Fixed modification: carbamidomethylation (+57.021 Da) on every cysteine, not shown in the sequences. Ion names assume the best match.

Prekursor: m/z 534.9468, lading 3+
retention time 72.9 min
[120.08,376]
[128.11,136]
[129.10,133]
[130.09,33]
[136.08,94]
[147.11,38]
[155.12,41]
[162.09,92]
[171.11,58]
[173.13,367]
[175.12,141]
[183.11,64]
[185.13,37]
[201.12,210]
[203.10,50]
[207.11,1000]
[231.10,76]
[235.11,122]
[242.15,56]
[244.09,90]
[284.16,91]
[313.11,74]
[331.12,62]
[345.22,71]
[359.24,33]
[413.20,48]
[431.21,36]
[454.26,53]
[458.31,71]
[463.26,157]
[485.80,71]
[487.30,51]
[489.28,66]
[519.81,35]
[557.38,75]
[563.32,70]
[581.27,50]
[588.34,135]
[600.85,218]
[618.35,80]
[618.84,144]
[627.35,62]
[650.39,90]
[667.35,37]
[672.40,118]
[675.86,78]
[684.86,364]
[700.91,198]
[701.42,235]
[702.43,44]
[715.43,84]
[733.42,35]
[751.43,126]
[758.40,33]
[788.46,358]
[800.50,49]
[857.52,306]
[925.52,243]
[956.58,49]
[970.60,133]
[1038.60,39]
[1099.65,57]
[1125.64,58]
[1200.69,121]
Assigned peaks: 120.08 (imm(F)), 173.13 (SL-CO internal), 175.12 (y1), 183.11 (SL-H2O internal), 185.13 (AI internal), 201.12 (SL internal), 207.11 (a2), 235.11 (b2), 244.09 (N[Deamidated]Q internal), 313.11 (N[Deamidated]QS-H2O internal), 331.12 (N[Deamidated]QS internal), 359.24 (y3), 454.26 (y8-H2O^2), 463.26 (y8^2), 487.30 (y4), 519.81 (y9^2), 563.32 (y10^2), 588.34 (y5), 618.35 (y11-H2O^2), 618.84 (y11-NH3^2), 627.35 (y11^2), 675.86 (y12-H2O^2), 684.86 (y12^2), 758.40 (y13^2), 788.46 (y7), 925.52 (y8), 1038.60 (y9), 1125.64 (y10)
Candidate peptides: {"SFN[Deamidated]QSLHSLTQAIR": 0.95}
Theoretical neutral mass: 1601.8162 Da
Precursor mass error: +1.5 ppm
Explained intensity: 58%
Backbone bonds with an ion: 11 of 13
Observed mass: 1601.819 Da
Residues whose order the peaks leave open: S8-L9, A12-I13

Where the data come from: Taxon: Homo sapiens. Recorded for this sample: material: lung tissue; clinical group: adjacent non-malignant lung tissue; method: nanoLC-MS/MS, Q Exactive Plus, data-dependent, label-free. The proteins had been digested by trypsin. Precursor fragmentation: HCD.